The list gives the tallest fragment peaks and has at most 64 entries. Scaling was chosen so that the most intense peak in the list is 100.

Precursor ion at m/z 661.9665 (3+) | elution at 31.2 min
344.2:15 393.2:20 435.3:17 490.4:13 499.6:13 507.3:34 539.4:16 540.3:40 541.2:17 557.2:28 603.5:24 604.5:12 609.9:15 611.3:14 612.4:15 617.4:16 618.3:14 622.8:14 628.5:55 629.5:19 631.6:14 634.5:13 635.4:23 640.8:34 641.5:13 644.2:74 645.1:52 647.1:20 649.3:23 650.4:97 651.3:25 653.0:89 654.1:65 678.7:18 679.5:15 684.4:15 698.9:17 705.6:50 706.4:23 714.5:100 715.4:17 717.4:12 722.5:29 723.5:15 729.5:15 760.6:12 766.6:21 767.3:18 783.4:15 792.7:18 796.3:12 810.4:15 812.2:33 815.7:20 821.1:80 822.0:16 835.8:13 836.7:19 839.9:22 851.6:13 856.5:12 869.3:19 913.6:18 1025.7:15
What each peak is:
| m/z | ion |
|---|---|
| 393.2 | y(3)+ +SMR |
| 507.3 | y(4)+ +N |
| 635.4 | y(5)+ +Q |
| 722.5 | y(6)+ +S |
| 869.3 | y(7)+ +M(ox) |
| 435.3 | y(7)++ |
| 714.5 | y(13)++ |
| 792.7 | y(15)++ +GV |
| 821.1 | y(16)++ +G |
| 856.5 | y(17)++ +A |
| 913.6 | y(18)++ +N |
| 344.2 | b(4)+ |
| 729.5 | b(9)+ |
| 839.9 | b(18)++ |
| 540.3 | b(7)-NH3+ |
| 628.5 | y(11)++ or b(8)+ |
| 541.2 | b(7)-NH3+ iso1 |
| 723.5 | y(6)+ iso1 |
Leading candidate: ASNAGGVATSGLEM(ox)SQNSMR (0.99)
Formula: C76H130N26O32S2
Error: -0.5 ppm
Intensity explained: 33%
Bond coverage: 12 of 19
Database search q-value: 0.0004
Observed mass: 1982.878 Da

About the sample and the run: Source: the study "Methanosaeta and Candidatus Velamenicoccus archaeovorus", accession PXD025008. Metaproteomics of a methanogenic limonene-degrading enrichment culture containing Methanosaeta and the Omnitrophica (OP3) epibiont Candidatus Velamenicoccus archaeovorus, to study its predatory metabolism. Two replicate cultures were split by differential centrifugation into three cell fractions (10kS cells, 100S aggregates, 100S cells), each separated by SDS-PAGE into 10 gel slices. Sample details: run type: fraction series; organism: Methanosaeta and Candidatus Velamenicoccus archaeovorus (enrichment culture); material: cells; medium: methanogenic medium with limonene as carbon source; extract: 10 000 S pellet (10kS cells); fraction: gel slice 01. Digestion enzyme: trypsin. Data were collected with CID fragmentation on LTQ Orbitrap Velos. Fragment masses are of low resolution, good to about 0.5 m/z.